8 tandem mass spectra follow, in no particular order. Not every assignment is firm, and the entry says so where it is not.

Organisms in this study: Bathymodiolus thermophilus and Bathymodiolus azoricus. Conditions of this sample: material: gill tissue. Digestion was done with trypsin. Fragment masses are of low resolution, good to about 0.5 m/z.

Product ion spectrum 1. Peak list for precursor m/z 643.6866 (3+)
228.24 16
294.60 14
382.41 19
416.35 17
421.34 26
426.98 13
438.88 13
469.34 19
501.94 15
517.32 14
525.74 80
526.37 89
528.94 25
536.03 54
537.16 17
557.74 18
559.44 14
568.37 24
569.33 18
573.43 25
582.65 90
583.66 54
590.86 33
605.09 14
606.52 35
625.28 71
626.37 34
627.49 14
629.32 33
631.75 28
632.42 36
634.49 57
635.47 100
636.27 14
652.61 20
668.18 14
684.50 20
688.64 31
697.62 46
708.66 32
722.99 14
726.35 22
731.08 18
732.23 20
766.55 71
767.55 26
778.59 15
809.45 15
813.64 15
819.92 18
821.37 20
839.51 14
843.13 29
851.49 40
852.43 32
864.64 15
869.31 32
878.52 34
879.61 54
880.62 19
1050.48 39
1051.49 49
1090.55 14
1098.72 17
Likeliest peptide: NLKLPSLLN(deam)GDQVDFVR
Match confidence: 95%
Modified residues: deamidation on N9
Error: +0.6 ppm
Matched intensity: 42%
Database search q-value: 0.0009
Fragment ions:
228.24 b2
382.41 y6++
421.34 y3
469.34 b4
525.74 y9++
536.03 y4
537.16 y4 isotope
582.65 y10++
635.47 y5
697.62 b13++
731.08 y13++
766.55 b7
767.55 b7 isotope
851.49 y15++
878.52 y7
879.61 b8
880.62 b8 isotope
1050.48 y9
1051.49 b10

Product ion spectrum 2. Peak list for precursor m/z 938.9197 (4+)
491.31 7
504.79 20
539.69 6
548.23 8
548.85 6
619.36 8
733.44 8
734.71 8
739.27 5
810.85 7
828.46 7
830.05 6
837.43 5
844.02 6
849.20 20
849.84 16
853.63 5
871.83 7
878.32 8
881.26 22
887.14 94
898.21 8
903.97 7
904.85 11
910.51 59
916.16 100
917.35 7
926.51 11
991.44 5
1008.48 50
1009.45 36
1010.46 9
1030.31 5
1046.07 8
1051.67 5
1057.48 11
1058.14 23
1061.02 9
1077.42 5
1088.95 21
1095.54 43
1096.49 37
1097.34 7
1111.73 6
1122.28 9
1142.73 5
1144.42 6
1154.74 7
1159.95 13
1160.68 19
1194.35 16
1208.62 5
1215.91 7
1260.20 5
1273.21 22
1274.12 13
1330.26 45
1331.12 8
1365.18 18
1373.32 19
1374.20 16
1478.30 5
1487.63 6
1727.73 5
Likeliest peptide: TGNTN(deam)GDSDHTAISHFSQEITTDNISPEYQSQTR
Match confidence: 50%
Also possible: TGNTNGDSDHTAISHFSQ(deam)EITTDNISPEYQSQTR (prob. 20%); TGN(deam)TNGDSDHTAISHFSQEITTDNISPEYQSQTR (prob. 10%); TGNTNGDSDHTAISHFSQEITTDN(deam)ISPEYQSQTR (prob. 5%)
Fragment ions (first sequence):
491.31 y4
504.79 y8++
548.23 y9++
619.36 y5
849.20 b24+++
887.14 b25+++
916.16 b26+++
1008.48 y8
1009.45 y8 isotope
1057.48 b20++
1077.42 y9-H2O
1088.95 y29+++
1095.54 y9
1096.49 y9 isotope
1122.28 y19++
1144.42 a12
1159.95 b32+++
1208.62 y10
1215.91 b23++
1273.21 b24++
1373.32 b26++

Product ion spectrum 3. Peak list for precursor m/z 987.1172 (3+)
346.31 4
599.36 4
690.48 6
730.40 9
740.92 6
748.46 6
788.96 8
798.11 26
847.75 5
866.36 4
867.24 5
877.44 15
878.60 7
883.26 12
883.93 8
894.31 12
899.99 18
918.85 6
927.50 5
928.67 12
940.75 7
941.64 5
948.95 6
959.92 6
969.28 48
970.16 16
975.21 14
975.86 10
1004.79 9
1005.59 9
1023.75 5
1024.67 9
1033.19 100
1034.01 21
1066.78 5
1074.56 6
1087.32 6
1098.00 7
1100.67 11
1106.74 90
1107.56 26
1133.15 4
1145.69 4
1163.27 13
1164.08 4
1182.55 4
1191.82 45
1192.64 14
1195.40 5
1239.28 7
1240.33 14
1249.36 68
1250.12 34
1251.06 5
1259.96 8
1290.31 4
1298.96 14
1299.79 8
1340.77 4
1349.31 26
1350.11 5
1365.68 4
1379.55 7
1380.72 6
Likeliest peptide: MMTVN(deam)GLFGAGDAVGGTPHAFSSGSFTEGR
Match confidence: 90%
Modified residues: deamidation on N5
Error: +0.7 ppm
Matched intensity: 62%
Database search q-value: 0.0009
Fragment ions:
690.48 y13++
730.40 b7-H2O
748.46 b7
798.11 y16++
847.75 y17++
877.44 b8-H2O
878.60 b8-H2O isotope
883.26 y18++
899.99 y28+++
927.50 y9
940.75 y19++
969.28 y20++
1004.79 y21++
1033.19 y22++
1074.56 y10
1106.74 y23++
1145.69 y11
1163.27 y24++
1191.82 y25++
1195.40 b12
1249.36 y26++
1298.96 y27++
1349.31 y28++
1365.68 b14
1379.55 y13
1380.72 y13 isotope

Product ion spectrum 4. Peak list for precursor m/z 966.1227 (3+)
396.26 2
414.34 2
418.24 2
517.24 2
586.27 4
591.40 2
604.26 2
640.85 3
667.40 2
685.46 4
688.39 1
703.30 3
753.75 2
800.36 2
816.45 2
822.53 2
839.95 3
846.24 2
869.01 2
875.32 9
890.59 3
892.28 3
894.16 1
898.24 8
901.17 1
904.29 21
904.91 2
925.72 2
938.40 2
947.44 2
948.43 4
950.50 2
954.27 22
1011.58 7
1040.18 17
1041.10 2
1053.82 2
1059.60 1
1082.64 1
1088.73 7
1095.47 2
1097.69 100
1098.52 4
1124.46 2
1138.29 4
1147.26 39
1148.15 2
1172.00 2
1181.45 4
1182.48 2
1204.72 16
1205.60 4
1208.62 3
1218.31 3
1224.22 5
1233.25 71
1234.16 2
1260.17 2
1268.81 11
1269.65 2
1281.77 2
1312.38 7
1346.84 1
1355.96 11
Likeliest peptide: SVSSAGDVN(deam)GDGLDDLIVGAYHAESYVGK
Match confidence: 95%
Modified residues: deamidation on N9
Error: +1.8 ppm
Matched intensity: 81%
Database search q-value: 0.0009
Fragment ions:
414.34 b5-H2O
586.27 b7-H2O
591.40 y11++
604.26 b7
640.85 y12++
685.46 b8-H2O
703.30 b8
753.75 y14++
846.24 y25+++
875.32 b10
890.59 y8
904.29 y27+++
925.72 y17++
954.27 y18++
1011.58 y19++
1040.18 y20++
1097.69 y21++
1124.46 y10
1147.26 y22++
1181.45 y11
1182.48 y11 isotope
1204.72 y23++
1224.22 y24-H2O++
1233.25 y24++
1268.81 y25++
1312.38 y26++
1355.96 y27++

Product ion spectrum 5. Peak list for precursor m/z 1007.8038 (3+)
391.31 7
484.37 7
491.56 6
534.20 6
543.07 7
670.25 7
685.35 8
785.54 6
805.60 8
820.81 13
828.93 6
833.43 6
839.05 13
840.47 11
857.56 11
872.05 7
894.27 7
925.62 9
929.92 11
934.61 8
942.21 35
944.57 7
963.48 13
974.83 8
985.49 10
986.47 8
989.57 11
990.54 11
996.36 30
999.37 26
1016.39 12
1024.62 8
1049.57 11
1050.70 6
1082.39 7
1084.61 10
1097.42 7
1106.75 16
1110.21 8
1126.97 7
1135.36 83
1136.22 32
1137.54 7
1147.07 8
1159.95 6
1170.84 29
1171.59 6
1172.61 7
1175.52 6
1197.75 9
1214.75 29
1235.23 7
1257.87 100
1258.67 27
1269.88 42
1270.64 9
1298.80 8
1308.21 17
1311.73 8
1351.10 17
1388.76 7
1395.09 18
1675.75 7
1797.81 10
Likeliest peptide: SSFSVSSAGDVN(deam)GDGLDDLIVGAPHAGFNSK
Match confidence: 95%
Modified residues: deamidation on N12
Error: -3.4 ppm
Matched intensity: 53%
Fragment ions:
391.31 b4-H2O
534.20 y5-H2O
543.07 y11++
839.05 y26+++
840.47 y8-NH3
857.56 y8
872.05 y27+++
925.62 b10
942.21 y19++
985.49 y10
990.54 y20-H2O++
996.36 a11
999.37 y20++
1024.62 b11
1084.61 y11
1106.75 y22++
1135.36 y23++
1170.84 y24++
1197.75 y12
1257.87 y26++
1311.73 b14
1351.10 y28++
1395.09 b29++

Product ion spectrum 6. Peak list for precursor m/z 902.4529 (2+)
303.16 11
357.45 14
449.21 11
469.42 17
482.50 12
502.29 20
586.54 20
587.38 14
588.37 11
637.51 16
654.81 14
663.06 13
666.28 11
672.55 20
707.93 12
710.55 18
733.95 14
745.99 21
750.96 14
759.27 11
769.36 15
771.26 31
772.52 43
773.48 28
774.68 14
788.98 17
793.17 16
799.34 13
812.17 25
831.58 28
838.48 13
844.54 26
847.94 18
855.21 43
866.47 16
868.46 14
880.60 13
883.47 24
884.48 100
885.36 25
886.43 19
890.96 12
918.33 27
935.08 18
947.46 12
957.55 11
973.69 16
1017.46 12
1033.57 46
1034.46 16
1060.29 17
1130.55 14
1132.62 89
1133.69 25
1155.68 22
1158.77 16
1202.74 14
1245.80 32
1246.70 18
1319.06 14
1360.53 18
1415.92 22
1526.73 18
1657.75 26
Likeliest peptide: GITDDGIVDSSN(deam)ANALIK
Match confidence: 70%
Also possible: GITDDGIVDSSNAN(deam)ALIK (prob. 25%)
Fragment ions (first sequence):
502.29 b5
672.55 b7
771.26 b8
831.58 y8
868.46 b9-H2O
918.33 y9
973.69 b10
1033.57 y10
1034.46 y10 isotope
1132.62 y11
1133.69 y11 isotope
1245.80 y12
1360.53 b14
1526.73 b16-H2O
1657.75 b17

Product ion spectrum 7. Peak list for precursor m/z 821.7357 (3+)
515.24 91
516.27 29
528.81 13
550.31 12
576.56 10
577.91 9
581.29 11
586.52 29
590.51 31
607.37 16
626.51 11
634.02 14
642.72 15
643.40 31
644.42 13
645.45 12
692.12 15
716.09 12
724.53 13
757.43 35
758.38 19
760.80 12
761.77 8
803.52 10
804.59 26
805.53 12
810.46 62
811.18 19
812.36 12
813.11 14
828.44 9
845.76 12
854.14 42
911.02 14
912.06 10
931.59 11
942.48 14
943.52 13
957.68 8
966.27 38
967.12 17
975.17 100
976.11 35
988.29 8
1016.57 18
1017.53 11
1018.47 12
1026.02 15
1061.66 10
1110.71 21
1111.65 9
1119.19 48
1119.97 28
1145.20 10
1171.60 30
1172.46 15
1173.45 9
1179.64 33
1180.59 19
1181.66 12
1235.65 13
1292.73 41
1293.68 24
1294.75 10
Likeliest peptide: LIDFLREEYINNN(deam)ANQPNER
Match confidence: 40%
Also possible: LIDFLREEYIN(deam)NNANQPNER (prob. 35%); LIDFLREEYINN(deam)NANQPNER (prob. 25%)
Fragment ions (first sequence):
515.24 y4
516.27 y4 isotope
586.52 y10++
590.51 b9++
643.40 y5
644.42 y5 isotope
724.53 y12++
757.43 y6
758.38 y6 isotope
828.44 y7
854.14 b14++
911.02 b15++
931.59 y15++
975.17 b16++
988.29 y16++
1016.57 b8
1017.53 b8 isotope
1061.66 y17++
1119.19 y18++
1145.20 b19++
1171.60 y10
1172.46 y10 isotope
1179.64 b9
1180.59 b9 isotope
1292.73 b10
1293.68 b10 isotope

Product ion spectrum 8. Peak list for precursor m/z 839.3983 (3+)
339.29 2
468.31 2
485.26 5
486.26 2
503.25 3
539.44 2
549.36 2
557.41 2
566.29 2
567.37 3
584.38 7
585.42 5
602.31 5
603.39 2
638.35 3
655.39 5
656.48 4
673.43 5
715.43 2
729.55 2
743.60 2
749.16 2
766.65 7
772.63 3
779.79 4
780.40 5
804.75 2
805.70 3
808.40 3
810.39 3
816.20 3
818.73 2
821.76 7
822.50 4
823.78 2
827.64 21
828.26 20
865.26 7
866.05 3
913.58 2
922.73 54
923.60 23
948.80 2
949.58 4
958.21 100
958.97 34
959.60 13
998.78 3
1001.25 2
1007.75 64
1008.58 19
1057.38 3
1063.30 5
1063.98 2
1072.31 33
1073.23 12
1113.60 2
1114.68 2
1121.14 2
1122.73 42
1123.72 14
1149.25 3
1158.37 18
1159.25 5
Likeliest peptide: SNATEVAN(deam)GITYDIYSHVSSSTAK
Match confidence: 25%
Fragment ions:
485.26 b5-H2O
503.25 b5
584.38 b6-H2O
602.31 b6
603.39 b6 isotope
655.39 b7-H2O
673.43 b7
729.55 y13++
827.64 y15-H2O++
828.26 b9-NH3 or y15-NH3++
922.73 y17++
958.21 y18++
1007.75 y19++
1072.31 y20++
1122.73 y21++
1158.37 y22++